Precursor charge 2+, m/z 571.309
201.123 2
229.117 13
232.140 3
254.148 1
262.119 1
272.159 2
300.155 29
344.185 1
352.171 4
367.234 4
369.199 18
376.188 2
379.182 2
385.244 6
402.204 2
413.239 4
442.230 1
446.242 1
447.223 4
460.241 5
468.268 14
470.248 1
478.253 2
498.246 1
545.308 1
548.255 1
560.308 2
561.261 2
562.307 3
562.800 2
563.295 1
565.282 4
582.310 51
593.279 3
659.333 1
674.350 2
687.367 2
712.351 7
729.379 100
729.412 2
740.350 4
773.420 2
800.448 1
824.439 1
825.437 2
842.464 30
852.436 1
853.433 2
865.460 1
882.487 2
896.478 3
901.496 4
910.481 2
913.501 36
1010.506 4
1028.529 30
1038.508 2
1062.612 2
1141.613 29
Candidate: LDALFNVHGR, probability 0.99
Mods: none
Order not shown by the fragments: G9-R10
Interpreted peaks: 729.38: y6 | 582.31: y5 | 913.50: y8 | 842.46: y7 | 1028.53: y9 | 1141.61: parent | 300.16: b3 | 369.20: y3 | 468.27: y4 | 229.12: b2 | 712.35: y6-NH3 | 385.24: a4 | 565.28: y5-NH3 | 413.24: b4 | 352.17: y3-NH3 | 447.22: int(DALF) | 232.14: y2 | 896.48: y8-NH3 | 562.31: parent-H2O(2+) | 562.80: parent-NH3(2+) | 674.35: b6 | 910.48: b8 | 272.16: a3 | 825.44: y7-NH3 | 560.31: b5 | 882.49: a8 | 201.12: a2 | 773.42: b7 | 498.25: int(FNVH) | 446.24: int(ALFN) | 262.12: int(FN)

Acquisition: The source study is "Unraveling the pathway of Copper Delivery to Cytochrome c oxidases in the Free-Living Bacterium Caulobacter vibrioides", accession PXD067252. Biological source: Caulobacter vibrioides NA1000. Sample conditions: strain: NA1000; material: whole cells. The protease here was trypsin. Note that the instrument was timsTOF Pro.